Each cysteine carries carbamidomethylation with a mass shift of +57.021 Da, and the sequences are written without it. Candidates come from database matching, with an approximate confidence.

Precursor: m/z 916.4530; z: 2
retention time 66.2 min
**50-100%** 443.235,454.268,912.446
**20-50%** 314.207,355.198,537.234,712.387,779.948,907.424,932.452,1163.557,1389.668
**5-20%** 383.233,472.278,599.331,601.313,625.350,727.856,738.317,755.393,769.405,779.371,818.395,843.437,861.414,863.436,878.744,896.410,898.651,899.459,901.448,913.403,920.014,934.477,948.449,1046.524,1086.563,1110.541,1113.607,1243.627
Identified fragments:
m/z 443.235: y4
m/z 599.331: y6
m/z 861.414: y8
m/z 932.452: y9
m/z 769.405: b7
m/z 1389.668: b13
Best match: EAIDQIVMADFGVPGNR (prob. 0.90)
Modifications: none; Elemental formula: C79H126N22O26S; Calculated monoisotopic mass: 1830.8934 Da; Precursor mass error: -1.1 ppm; Bond coverage: 5 of 16; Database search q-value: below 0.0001; Precursor neutral mass: 1830.891 Da; Residues the ladder does not order: E1-V7, D10-F11, G12-V13, P14-R17

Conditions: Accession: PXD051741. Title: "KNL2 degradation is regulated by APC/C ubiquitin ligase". The sample analysed here came from Arabidopsis thaliana. The proteins had been digested by trypsin. The instrument used was maXis.